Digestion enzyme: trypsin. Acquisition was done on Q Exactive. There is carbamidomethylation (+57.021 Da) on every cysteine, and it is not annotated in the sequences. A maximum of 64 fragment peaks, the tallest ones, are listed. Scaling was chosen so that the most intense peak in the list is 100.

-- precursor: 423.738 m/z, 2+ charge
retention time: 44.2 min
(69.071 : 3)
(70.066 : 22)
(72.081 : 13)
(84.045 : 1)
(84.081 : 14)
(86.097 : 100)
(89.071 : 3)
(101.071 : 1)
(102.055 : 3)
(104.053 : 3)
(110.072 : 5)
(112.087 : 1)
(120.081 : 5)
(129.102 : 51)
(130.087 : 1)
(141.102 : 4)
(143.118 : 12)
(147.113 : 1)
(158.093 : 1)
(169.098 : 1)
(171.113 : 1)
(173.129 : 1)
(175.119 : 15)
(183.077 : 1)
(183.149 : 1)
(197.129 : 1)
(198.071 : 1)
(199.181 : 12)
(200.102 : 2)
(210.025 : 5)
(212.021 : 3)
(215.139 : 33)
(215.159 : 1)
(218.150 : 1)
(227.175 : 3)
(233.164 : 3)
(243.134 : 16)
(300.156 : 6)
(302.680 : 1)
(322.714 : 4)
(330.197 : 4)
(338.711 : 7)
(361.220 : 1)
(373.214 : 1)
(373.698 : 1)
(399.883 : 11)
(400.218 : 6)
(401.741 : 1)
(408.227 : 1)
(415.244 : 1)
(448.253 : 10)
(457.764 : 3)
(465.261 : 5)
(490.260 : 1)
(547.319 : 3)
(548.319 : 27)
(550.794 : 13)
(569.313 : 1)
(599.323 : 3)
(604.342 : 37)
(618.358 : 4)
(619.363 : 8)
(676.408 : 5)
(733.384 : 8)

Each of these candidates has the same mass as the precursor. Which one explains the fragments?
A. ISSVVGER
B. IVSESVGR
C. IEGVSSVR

Option C.

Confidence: secure
Peak assignments: 86.097 immonium L/I; 604.342 y6; 215.139 a2; 243.134 b2; 175.119 y1; 72.081 immonium V; 448.253 y4; 733.384 y7; 300.156 b3; 102.055 immonium E; 547.319 y5; 112.087 immonium R-17; 84.045 immonium E-18; 361.220 y3; 158.093 y1-17